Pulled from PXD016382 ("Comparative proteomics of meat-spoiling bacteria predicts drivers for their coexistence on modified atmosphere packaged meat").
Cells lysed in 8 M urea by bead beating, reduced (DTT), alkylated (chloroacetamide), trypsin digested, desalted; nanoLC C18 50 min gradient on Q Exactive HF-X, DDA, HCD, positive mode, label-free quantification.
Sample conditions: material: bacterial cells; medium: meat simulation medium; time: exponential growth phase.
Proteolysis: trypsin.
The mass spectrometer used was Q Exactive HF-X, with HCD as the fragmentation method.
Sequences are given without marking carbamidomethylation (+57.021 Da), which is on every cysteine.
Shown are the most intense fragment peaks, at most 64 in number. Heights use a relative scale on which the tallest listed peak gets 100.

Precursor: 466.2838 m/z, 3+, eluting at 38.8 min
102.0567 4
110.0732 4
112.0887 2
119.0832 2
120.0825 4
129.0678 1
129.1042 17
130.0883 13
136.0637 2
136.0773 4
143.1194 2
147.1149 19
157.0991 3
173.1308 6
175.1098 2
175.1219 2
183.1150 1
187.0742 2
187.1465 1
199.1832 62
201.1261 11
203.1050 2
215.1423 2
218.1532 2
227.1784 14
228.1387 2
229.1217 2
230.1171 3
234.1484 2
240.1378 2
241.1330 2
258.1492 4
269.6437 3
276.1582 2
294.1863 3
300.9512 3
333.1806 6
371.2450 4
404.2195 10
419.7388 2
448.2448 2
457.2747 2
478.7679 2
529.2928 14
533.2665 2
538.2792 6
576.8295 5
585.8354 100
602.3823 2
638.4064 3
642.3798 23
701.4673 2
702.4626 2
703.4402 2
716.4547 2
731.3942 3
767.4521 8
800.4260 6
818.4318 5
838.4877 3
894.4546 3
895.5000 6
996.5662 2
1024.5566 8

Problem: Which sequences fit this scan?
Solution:
1) LILTRPAVEAGEK | near certain, 99%

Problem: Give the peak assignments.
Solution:
585.84	y11^2
199.18	a2
642.38	y12^2
147.11	y1
129.10	y1-H2O
529.29	y10^2
227.18	b2
130.09	y1-NH3
201.13	int. VE-CO
404.22	y4
800.43	y8
333.18	y3
576.83	y11-H2O^2
102.06	immonium E
258.15	y2-H2O
371.25	int. LTR
533.27	y5
276.16	y2
215.14	int. LT
478.77	y9^2
187.07	int. GE
112.09	immonium R-NH3
229.12	int. VE
187.15	int. LT-CO
129.07	int. AG